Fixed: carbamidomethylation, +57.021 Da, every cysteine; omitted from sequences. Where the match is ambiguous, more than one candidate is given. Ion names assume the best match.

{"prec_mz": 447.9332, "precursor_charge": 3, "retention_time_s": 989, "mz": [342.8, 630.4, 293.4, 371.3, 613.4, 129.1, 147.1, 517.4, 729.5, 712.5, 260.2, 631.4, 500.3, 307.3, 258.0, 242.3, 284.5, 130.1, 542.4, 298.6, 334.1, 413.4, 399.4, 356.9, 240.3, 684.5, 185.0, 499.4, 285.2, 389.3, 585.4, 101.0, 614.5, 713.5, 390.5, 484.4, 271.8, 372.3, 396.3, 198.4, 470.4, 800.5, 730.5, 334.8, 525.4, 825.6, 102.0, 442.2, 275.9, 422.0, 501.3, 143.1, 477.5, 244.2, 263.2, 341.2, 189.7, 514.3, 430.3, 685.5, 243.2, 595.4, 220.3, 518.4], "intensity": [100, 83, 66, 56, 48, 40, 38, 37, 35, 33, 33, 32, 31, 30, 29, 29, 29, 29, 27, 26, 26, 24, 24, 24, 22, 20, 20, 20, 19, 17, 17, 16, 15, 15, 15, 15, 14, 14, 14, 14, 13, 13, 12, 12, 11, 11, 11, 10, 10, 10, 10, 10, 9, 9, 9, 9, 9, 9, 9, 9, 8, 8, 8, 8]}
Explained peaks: y1 +K 147.1, y2 +L 260.2, y3 +E 389.3, y4 +Q 517.4, y5 +I 630.4, y6 +V 729.5, y7 +A 800.5, b2 +RK 285.2, b4 +QE 542.4, b4 2+ 271.8, b5 +A 613.4, b6 +V 712.5, b7 +I 825.6, b8 2+ +Q 477.5, y3-H2O 371.3, y4-H2O 499.4, y4-NH3 500.3, b4-NH3 525.4, b5-H2O 595.4, y1-H2O or a1 129.1, b3-NH3 or y10 3+ 396.3, b3 or b7 2+ 413.4, precursor-H2O 3+ 442.2, y4-NH3 isotope 501.3, y4 isotope 518.4, b5 isotope 614.5, y5 isotope 631.4, b6 isotope 713.5, y6 isotope 730.5
First choice: RKQEAVIQELK - 99%
Modified residues: none
Monoisotopic mass: 1340.7776 Da
Mass error: +0.1 ppm
Explained intensity: 51%
Species: Toxoplasma gondii
Stretches of unproven order: R1-K2, Q3-E4

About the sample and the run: The sample was sourced from Toxoplasma gondii. Enzymatic digestion was performed using trypsin. What were the spectra measured on? Orbitrap Eclipse. Fragments were measured at unit resolution, so match them within 0.5 m/z.